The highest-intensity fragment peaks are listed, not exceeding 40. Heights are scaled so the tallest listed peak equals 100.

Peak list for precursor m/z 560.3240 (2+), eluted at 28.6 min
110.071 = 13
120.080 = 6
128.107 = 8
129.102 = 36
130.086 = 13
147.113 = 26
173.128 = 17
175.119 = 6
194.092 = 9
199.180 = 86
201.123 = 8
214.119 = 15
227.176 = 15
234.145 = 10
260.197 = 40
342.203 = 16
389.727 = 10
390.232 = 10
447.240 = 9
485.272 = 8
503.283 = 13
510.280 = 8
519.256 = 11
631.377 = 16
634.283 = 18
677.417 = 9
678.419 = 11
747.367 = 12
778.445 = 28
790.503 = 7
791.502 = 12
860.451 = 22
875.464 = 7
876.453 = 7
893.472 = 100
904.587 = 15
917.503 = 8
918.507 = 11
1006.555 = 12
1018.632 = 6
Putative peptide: LIDFKQDLK
Match confidence: 0.99
Lower-ranked matches: none close
Mods: none; Theoretical neutral mass: 1118.6336 Da; Mass error: -0.1 ppm; Matched intensity: 69%; Bond coverage: 7 of 8; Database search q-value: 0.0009; Protein: YD repeat protein (Fjoh_0606, A5FMC0); Residues: 2404-2412; Measured neutral mass: 1118.633 Da; Stretches of unproven order: Q6-D7
Fragment ions:
imm(F)	120.08
y1-H2O	129.10
y1-NH3	130.09
y1	147.11
a2	199.18
b2	227.18
y2	260.20
b3	342.20
y6++	389.73
y7++	447.24
y4-H2O	485.27
y4	503.28
internal DFKQ	519.26
y5	631.38
y6	778.45
b7	860.45
y7-H2O	875.46
y7-NH3	876.45
y7	893.47
y8	1006.56

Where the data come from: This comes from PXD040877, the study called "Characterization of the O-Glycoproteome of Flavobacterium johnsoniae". Organism: Flavobacterium johnsoniae UW101. Sample conditions: strain: UW101; extract: SDS-PAGE gel bands, trypsin digest. Enzyme: trypsin. Acquisition instrument: Orbitrap Fusion Lumos.